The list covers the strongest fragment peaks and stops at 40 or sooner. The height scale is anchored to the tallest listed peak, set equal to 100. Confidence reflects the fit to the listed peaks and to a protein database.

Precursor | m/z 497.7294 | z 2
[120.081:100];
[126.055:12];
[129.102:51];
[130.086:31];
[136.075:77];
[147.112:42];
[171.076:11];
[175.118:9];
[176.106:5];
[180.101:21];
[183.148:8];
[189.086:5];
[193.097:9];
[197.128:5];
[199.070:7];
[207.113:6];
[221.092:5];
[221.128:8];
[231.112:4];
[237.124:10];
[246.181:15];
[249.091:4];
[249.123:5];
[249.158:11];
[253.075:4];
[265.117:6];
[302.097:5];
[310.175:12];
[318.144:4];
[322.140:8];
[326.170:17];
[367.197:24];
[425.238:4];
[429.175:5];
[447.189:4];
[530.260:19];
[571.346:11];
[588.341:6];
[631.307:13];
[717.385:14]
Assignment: ESFTYGYK [0.99]
Elemental formula: C47H63N9O15
Monoisotopic mass: 993.4444 Da
Precursor error: -0.1 ppm
Explained intensity: 71%
Bond coverage: 5 of 7
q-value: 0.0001
From protein: Exported amino acid deaminase (PMI2149, B4F1F9)
Position in protein: 324-331
Taxon: Proteus mirabilis
Matched peaks:
120.08: imm. F
136.08: imm. Y
129.10: y1-H2O
147.11: y1
130.09: y1-NH3
367.20: y3
530.26: y4
631.31: y5
310.18: y2
237.12: internal TY-CO
193.10: internal YG-CO
322.14: internal TYG
221.13: internal FT-CO
199.07: b2-H2O
265.12: internal TY
189.09: a2
249.12: internal FT
221.09: internal YG
447.19: b4-H2O
231.11: internal FT-H2O

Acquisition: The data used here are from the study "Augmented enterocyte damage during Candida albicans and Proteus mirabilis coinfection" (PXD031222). Species listed for the study: Candida albicans and Proteus mirabilis HI4320. Conditions of this sample: strain: HI4320; medium: KBM cell culture medium; treatment: none (unconditioned medium); time: 5 h. Protease used: trypsin. Spectrometer: Q Exactive HF.